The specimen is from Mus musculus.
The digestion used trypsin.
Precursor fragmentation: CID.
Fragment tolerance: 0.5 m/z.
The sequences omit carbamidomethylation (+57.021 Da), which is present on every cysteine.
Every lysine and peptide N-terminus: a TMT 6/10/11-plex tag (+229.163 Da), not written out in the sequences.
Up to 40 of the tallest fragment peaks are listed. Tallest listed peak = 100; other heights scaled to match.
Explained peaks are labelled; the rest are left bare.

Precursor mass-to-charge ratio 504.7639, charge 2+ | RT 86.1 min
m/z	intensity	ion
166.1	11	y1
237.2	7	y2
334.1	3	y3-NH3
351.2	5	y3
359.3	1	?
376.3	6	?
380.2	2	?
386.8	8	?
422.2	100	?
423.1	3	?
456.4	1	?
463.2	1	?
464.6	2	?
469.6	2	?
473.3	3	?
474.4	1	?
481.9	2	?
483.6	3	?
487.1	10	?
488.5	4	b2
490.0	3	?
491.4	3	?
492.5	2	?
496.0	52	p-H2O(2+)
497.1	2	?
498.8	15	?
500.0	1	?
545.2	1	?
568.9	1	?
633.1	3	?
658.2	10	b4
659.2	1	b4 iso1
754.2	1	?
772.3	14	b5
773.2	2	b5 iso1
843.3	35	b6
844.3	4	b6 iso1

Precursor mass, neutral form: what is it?
1007.513 Da, where the mass equals 2 times (m/z − 1.00728).

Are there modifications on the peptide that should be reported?
None to report.

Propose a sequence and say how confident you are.
1. EEGLNAF [secure]

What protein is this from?
Solute carrier family 25 member 3 (Slc25a3, Q8VEM8), residues 205 to 211.

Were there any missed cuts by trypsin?
Zero.

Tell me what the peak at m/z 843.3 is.
That's b6 at m/z 843.3, in other words the first 6 residues (EEGLNA), charge 1+.